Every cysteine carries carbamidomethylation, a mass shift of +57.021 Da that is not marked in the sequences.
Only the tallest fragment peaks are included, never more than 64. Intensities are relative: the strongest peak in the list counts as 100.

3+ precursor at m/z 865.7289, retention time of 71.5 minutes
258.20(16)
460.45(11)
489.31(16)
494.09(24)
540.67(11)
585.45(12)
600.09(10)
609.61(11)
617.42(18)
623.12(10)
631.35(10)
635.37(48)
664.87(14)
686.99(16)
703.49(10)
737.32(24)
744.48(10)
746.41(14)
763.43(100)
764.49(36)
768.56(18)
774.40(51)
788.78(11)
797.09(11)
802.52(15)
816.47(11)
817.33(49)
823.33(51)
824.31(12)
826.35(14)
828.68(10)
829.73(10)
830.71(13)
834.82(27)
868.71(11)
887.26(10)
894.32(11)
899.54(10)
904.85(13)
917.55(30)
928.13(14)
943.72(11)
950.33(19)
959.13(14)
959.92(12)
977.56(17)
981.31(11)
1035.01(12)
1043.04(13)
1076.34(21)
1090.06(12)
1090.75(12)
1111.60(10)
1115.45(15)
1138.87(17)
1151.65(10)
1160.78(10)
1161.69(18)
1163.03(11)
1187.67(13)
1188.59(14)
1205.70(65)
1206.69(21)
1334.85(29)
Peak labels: 635.37 y5; 540.67 y13 3+; 977.56 b8; 489.31 b8 2+; 1090.75 b9; 1205.70 b10; 737.32 b12 2+; 868.71 b14 2+; 981.31 b16 2+; 1160.78 b19 2+; 774.40 b19 3+; 817.33 b20 3+; 258.20 y2-H2O; 617.42 y5-H2O; 631.35 b5-NH3; 1187.67 b10-H2O; 1151.65 b19-H2O 2+; 746.41 b6-NH3 or y6-NH3; 763.43 b6 or y6; 1206.69 b10 isotope
Sequences that fit: {"RPCFSDLTLDETYVPKPFDEK + a calcium ion in place of two protons (+37.947 Da) (site open)": "90%"}

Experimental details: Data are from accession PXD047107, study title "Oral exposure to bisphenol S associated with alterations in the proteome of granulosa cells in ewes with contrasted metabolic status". The sample was prepared from Ovis aries. Recorded for this sample: strain: Ile-de-France; material: granulosa cells from preovulatory follicles; fraction: gel band 2. Cleavage enzyme: trypsin. Spectrometer: LTQ Orbitrap Velos. Fragment m/z values are accurate only to about 0.5.